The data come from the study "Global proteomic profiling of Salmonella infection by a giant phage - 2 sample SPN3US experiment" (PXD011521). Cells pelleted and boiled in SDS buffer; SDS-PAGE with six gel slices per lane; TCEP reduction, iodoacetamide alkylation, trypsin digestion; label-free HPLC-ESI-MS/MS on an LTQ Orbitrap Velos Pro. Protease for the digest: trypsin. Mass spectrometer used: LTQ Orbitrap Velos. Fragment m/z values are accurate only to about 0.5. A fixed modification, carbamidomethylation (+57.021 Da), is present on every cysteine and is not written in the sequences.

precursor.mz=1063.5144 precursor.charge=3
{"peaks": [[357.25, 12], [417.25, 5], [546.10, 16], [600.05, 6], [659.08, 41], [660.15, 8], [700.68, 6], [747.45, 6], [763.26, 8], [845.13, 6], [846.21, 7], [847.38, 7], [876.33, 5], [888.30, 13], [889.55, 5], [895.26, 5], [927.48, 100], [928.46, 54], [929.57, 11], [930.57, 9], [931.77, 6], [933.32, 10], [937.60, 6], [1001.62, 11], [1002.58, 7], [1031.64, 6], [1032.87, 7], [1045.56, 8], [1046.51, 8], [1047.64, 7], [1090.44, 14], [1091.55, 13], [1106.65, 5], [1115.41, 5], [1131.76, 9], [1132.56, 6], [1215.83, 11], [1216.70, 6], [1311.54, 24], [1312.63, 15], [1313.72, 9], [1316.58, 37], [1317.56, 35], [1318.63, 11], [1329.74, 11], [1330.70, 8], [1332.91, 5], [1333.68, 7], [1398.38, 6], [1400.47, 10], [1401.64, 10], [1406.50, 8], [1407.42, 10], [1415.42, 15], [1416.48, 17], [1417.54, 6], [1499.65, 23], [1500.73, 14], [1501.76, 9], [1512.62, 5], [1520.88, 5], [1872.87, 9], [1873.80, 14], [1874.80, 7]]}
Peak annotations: {"y3+ +LER": 417.25, "y4+ +E": 546.10, "y5+ +L": 659.08, "y8+ +PGN": 927.48, "y9+ +Y": 1090.44, "y11+ +PE": 1316.58, "y15++": 895.26, "y23++": 1332.91, "b10+": 888.30, "b11+ +I": 1001.62, "b12+ +N": 1115.41, "b14+ +TI": 1329.74, "b15+ +A": 1400.47, "b15++": 700.68, "b16+ +V": 1499.65, "b19+ +EDE": 1872.87, "b22++ +PEY": 1131.76, "b14-H2O+": 1311.54, "y5+ isotope": 660.15, "y8+ isotope": 928.46, "b11+ isotope": 1002.58, "b14-H2O+ isotope": 1312.63, "y11+ isotope": 1317.56, "b14+ isotope": 1330.70, "b15+ isotope": 1401.64, "b16+ isotope": 1500.73}
Putative peptide: [Delta:H(2)C(2)]-VAAGAGASNYINTIAVEDEPEYPGNLELER (confidence 30%)
Measured neutral mass: 3187.521 Da